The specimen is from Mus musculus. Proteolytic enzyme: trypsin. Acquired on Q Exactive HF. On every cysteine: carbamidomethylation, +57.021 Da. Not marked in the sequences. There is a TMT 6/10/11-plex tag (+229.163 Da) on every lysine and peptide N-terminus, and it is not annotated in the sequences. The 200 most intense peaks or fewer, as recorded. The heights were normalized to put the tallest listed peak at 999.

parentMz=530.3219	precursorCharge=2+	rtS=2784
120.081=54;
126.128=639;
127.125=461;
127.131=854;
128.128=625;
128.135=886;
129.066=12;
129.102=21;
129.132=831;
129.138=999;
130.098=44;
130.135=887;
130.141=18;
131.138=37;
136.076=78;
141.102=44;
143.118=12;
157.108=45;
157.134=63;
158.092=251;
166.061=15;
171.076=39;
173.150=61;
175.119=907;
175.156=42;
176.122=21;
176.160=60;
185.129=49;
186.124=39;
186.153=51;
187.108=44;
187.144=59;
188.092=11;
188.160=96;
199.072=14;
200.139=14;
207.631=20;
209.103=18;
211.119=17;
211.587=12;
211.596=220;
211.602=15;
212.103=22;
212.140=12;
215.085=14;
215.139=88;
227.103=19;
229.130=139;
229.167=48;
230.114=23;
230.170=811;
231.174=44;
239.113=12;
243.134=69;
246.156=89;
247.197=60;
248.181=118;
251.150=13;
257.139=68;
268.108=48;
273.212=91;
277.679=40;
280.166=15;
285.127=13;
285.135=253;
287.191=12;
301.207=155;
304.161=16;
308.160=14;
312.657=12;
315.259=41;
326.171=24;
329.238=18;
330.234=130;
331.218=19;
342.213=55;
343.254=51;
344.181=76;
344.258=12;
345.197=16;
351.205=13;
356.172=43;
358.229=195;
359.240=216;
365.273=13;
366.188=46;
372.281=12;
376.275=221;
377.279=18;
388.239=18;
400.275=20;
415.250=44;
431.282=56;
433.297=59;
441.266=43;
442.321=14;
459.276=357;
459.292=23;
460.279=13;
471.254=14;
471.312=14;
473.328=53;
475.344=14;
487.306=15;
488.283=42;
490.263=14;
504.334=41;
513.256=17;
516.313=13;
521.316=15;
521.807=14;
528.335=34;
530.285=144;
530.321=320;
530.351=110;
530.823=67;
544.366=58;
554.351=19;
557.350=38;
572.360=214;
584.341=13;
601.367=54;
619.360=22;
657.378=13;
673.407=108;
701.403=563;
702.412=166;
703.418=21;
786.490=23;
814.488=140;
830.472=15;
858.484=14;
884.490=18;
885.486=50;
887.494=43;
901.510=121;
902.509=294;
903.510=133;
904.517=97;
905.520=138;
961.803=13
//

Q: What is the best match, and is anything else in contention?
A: QTLELAR
Assignment confidence: high
Competing matches: QTLEIAR [very low]

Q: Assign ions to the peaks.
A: 129.138 [reporter], 175.119 [y1], 130.135 [reporter], 128.135 [reporter], 127.131 [reporter], 129.132 [reporter], 230.170 [cleaved tag], 126.128 [reporter], 128.128 [reporter], 701.403 [b4], 127.125 [reporter], 459.276 [b2], 530.321 [parent(2+)], 158.092 [y1-17], 359.240 [y3], 572.360 [b3], 358.229 [b1], 702.412 [b4 isotope], 814.488 [b5], 229.130 [y2-17], 330.234 [a1], 673.407 [a4], 246.156 [y2], 215.139 [internal-TL], 344.181 [internal-TLE], 243.134 [internal-LE], 530.823 [parent(2+) isotope], 157.134 [internal-LA-28], 187.144 [internal-TL-28], 544.366 [a3], 431.282 [a2], 342.213 [y3-17], 601.367 [y5], 185.129 [internal-LA], 157.108 [y1-18], 231.174 [cleaved tag isotope], 441.266 [b2-18], 488.283 [y4], 131.138 [reporter], 326.171 [internal-TLE-18], 786.490 [a5], 703.418 [b4 2nd isotope], 176.122 [y1 isotope], 554.351 [b3-18], 130.141 [reporter], 521.316 [parent-18(2+)], 471.254 [y4-17], 521.807 [parent-17(2+)], 460.279 [b2 isotope], 584.341 [y5-17]

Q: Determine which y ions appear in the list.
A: y1, y2, y3, y4 and y5.